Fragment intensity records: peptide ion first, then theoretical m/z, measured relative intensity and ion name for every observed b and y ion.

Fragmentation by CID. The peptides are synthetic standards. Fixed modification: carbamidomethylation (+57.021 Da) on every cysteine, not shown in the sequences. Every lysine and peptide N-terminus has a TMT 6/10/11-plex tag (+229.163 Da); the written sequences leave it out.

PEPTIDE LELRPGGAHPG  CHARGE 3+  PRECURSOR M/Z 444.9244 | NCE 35
173.092 [25] <y2>
248.119 [5] <y6(2+)>
343.254 [1] <b1>
371.245 [4] <b4(2+)>
431.238 [20] <y9(2+)>
438.210 [3] <y5>
472.297 [18] <b2>
476.793 [1] <b7(2+)>
512.311 [9] <b8(2+)>
580.841 [100] <b9(2+)>
592.284 [7] <y7>

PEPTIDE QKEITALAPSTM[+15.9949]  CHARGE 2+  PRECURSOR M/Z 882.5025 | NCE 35
267.101 [3] <y2>
451.186 [47] <y4>
522.223 [15] <y5>
565.353 [11] <b6(2+)>
621.895 [40] <b7(2+)>
635.307 [1] <y6>
657.413 [93] <b8(2+)>
706.344 [8] <y7>
715.487 [4] <b2>
749.456 [12] <b10(2+)>
799.980 [26] <b11(2+)>
807.392 [4] <y8>
844.529 [5] <b3>
957.613 [7] <b4>
1058.661 [4] <b5>
1129.698 [11] <b6>
1242.782 [32] <b7>
1313.819 [100] <b8>

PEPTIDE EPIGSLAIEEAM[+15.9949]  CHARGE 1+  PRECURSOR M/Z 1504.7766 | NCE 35
456.266 [1] <b2>
569.350 [8] <b3>
626.371 [6] <b4>
713.403 [13] <b5>
826.487 [28] <b6>
879.413 [2] <y8>
897.524 [57] <b7>
936.434 [2] <y9>
1010.608 [70] <b8>
1139.651 [61] <b9>
1146.571 [31] <y11>
1268.694 [87] <b10>
1339.731 [100] <b11>

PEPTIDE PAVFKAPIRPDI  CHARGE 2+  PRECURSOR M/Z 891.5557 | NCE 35
344.182 [1] <y3>
398.260 [7] <b2>
497.328 [8] <b3>
500.283 [4] <y4>
536.850 [3] <b6(2+)>
569.861 [1] <y8(2+)>
613.367 [2] <y5>
641.918 [4] <b8(2+)>
643.395 [2] <y9(2+)>
644.397 [6] <b4>
692.929 [2] <y10(2+)>
710.420 [14] <y6>
719.969 [24] <b9(2+)>
728.448 [3] <y11(2+)>
768.495 [2] <b10(2+)>
781.457 [11] <y7>
826.008 [100] <b11(2+)>
1001.655 [12] <b5>
1072.692 [11] <b6>
1138.715 [7] <y8>
1282.829 [4] <b8>
1285.783 [10] <y9>
1384.851 [4] <y10>
1455.889 [2] <y11>

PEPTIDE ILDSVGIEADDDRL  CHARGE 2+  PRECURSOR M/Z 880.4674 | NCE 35
288.203 [13] <y2>
343.254 [13] <b1>
403.230 [26] <y3>
456.338 [11] <b2>
473.727 [4] <y8(2+)>
518.257 [20] <y4>
571.365 [74] <b3>
633.284 [4] <y5>
652.802 [2] <y12(2+)>
658.397 [15] <b4>
704.321 [17] <y6>
709.344 [24] <y13(2+)>
757.466 [24] <b5>
814.487 [100] <b6>
833.364 [9] <y7>
927.571 [13] <b7>
946.448 [7] <y8>
1003.469 [17] <y9>
1056.614 [20] <b8>
1102.537 [11] <y10>
1127.651 [4] <b9>
1189.570 [54] <y11>
1242.678 [20] <b10>
1304.596 [11] <y12>
1357.705 [26] <b11>
1417.681 [13] <y13>
1472.732 [13] <b12>

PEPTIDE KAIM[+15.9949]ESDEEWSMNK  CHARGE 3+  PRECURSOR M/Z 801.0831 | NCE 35
294.218 [5] <b1(2+)>
329.736 [10] <b2(2+)>
376.276 [52] <y1>
386.278 [5] <b3(2+)>
447.739 [10] <y5(2+)>
490.319 [57] <y2>
524.317 [14] <b5(2+)>
567.833 [10] <b6(2+)>
587.428 [5] <b1>
621.359 [43] <y3>
625.347 [57] <b7(2+)>
658.465 [38] <b2>
677.811 [10] <y9(2+)>
689.868 [33] <b8(2+)>
708.391 [100] <y4>
742.332 [19] <y10(2+)>
754.389 [86] <b9(2+)>
771.549 [19] <b3>
815.850 [33] <y11(2+)>
847.429 [71] <b10(2+)>
890.945 [14] <b11(2+)>
894.471 [48] <y5>
918.585 [5] <b4>
956.465 [57] <b12(2+)>
1013.487 [24] <b13(2+)>
1023.513 [24] <y6>
1134.659 [5] <b6>
1152.556 [24] <y7>
1354.615 [10] <y9>

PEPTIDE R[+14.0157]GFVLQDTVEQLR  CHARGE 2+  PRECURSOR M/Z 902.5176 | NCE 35
288.203 [1] <y2>
400.287 [6] <b1>
416.262 [12] <y3>
430.727 [1] <y7(2+)>
457.308 [2] <b2>
472.798 [2] <b6(2+)>
530.311 [11] <b7(2+)>
545.304 [4] <y4>
580.835 [5] <b8(2+)>
600.833 [1] <y10(2+)>
604.377 [1] <b3>
630.369 [3] <b9(2+)>
644.373 [8] <y5>
694.890 [13] <b10(2+)>
702.878 [2] <y12(2+)>
703.445 [5] <b4>
745.420 [100] <y6>
758.920 [26] <b11(2+)>
815.462 [12] <b12(2+)>
816.529 [10] <b5>
860.447 [7] <y7>
944.588 [5] <b6>
988.506 [6] <y8>
1059.615 [91] <b7>
1101.590 [5] <y9>
1160.662 [5] <b8>
1200.658 [4] <y10>
1259.731 [5] <b9>
1347.727 [4] <y11>
1388.774 [17] <b10>
1404.748 [19] <y12>
1516.832 [4] <b11>
1629.916 [9] <b12>

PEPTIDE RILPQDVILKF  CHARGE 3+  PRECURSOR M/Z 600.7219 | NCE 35
306.723 [1] <b3(2+)>
355.250 [1] <b4(2+)>
386.271 [3] <b1>
419.279 [6] <b5(2+)>
476.793 [100] <b6(2+)>
482.307 [5] <y6(2+)>
499.355 [2] <b2>
523.344 [19] <y2>
526.327 [40] <b7(2+)>
546.337 [63] <y7(2+)>
582.869 [20] <b8(2+)>
612.439 [3] <b3>
636.428 [25] <y3>
639.411 [15] <b9(2+)>
749.512 [16] <y4>
818.040 [2] <b10(2+)>
837.551 [1] <b5>
848.581 [16] <y5>
952.578 [4] <b6>
963.608 [2] <y6>
1051.646 [4] <b7>
1164.730 [2] <b8>

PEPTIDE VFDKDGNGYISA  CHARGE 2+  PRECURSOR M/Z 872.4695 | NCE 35
329.239 [5] <b1>
476.307 [2] <b2>
560.824 [2] <b6(2+)>
591.334 [30] <b3>
617.845 [10] <b7(2+)>
634.820 [1] <y10(2+)>
646.356 [20] <b8(2+)>
681.320 [2] <y7>
708.354 [1] <y11(2+)>
727.888 [100] <b9(2+)>
784.430 [55] <b10(2+)>
796.347 [1] <y8>
827.946 [56] <b11(2+)>
948.592 [2] <b4>
1063.619 [17] <b5>
1120.640 [1] <b6>
1153.605 [23] <y9>
1234.683 [2] <b7>
1268.632 [4] <y10>
1415.700 [7] <y11>
1454.768 [1] <b9>

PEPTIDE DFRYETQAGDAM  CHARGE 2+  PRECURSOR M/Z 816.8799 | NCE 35
345.197 [7] <b1>
521.264 [1] <b6(2+)>
571.251 [3] <y10(2+)>
585.293 [5] <b7(2+)>
620.812 [6] <b8(2+)>
648.367 [1] <b3>
649.322 [5] <b9(2+)>
693.287 [1] <y7>
706.836 [100] <b10(2+)>
742.354 [17] <b11(2+)>
940.473 [2] <b5>
1169.579 [1] <b7>
1288.563 [5] <y11>

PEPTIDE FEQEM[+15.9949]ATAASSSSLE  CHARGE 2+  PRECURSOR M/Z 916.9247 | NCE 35
435.209 [7] <y4>
506.281 [10] <b2>
522.241 [13] <y5>
609.273 [43] <y6>
634.340 [10] <b3>
680.310 [47] <y7>
751.347 [27] <y8>
763.382 [30] <b4>
852.395 [40] <y9>
981.455 [27] <b6>
1070.467 [7] <y11>
1082.503 [47] <b7>
1153.540 [73] <b8>
1199.510 [17] <y12>
1224.577 [100] <b9>
1311.609 [33] <b10>
1327.568 [7] <y13>
1398.641 [13] <b11>
1485.673 [7] <b12>
1572.705 [3] <b13>

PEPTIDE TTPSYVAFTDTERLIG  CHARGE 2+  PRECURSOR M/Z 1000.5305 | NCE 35
331.218 [10] <b1>
432.266 [27] <b2>
458.309 [15] <y4>
529.318 [3] <b3>
587.351 [3] <y5>
616.350 [10] <b4>
688.399 [100] <y6>
736.375 [3] <y13(2+)>
779.414 [26] <b5>
784.901 [4] <y14(2+)>
803.426 [12] <y7>
835.425 [4] <y15(2+)>
849.930 [68] <b13(2+)>
878.482 [39] <b6>
904.473 [18] <y8>
906.472 [41] <b14(2+)>
949.519 [56] <b7>
963.015 [100] <b15(2+)>
1051.542 [19] <y9>
1096.588 [27] <b8>
1122.579 [37] <y10>
1197.635 [11] <b9>
1221.647 [18] <y11>
1312.662 [79] <b10>
1384.711 [9] <y12>
1413.710 [4] <b11>
1471.743 [5] <y13>
1542.753 [11] <b12>
1568.796 [70] <y14>
1669.843 [18] <y15>